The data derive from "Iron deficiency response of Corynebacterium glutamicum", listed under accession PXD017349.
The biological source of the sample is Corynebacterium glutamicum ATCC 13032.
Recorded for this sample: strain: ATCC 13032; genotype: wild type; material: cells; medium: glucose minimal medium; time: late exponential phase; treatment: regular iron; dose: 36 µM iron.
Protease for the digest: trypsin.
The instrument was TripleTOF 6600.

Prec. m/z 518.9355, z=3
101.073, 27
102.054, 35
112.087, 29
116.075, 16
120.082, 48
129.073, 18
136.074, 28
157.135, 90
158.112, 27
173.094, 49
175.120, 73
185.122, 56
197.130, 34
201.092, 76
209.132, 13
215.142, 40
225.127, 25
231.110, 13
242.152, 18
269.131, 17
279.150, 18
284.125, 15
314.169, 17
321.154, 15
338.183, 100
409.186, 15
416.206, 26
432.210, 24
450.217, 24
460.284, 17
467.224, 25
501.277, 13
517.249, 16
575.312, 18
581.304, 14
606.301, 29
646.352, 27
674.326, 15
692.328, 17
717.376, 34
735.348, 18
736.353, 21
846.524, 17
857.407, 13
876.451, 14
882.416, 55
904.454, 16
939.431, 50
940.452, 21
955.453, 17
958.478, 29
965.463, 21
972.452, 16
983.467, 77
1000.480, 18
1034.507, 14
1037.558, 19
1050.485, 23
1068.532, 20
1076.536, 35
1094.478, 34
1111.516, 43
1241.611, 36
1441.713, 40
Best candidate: IAELQTFEREYR
Chance of being right: 0.99
Other candidates: none in contention
PTMs: none
Elemental formula: C69H107N19O22
Matched intensity: 43%
Bond coverage: 7 of 11
Precursor neutral mass: 1553.785 Da
Annotated peaks:
mz,ion
102.05,immonium E
112.09,immonium R-NH3
120.08,immonium F
136.07,immonium Y
157.14,a2
175.12,y1
314.17,b3
321.15,y2-NH3
338.18,y2
450.22,y6^2
467.22,y3
606.30,y4-NH3
735.35,y5-NH3
882.42,y6-NH3
983.47,y7-NH3
1000.48,y7
1111.52,y8-NH3
1241.61,y9
1441.71,y11